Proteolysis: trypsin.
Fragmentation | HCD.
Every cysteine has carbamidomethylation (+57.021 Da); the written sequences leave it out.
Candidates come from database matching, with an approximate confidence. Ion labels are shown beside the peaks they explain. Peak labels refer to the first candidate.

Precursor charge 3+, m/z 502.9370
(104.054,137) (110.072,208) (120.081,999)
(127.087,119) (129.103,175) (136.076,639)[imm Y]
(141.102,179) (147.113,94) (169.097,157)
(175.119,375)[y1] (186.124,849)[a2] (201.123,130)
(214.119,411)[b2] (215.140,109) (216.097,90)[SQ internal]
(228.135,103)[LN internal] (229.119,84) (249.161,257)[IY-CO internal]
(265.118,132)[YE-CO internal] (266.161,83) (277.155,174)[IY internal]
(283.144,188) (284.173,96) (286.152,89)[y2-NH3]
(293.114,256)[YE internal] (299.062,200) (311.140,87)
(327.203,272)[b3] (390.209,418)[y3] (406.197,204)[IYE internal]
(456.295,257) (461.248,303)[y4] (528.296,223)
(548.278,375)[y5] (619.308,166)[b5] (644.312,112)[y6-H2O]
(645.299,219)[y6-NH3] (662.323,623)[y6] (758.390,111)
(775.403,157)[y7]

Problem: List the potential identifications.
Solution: {"NVIYELLNSASQR": "99%"}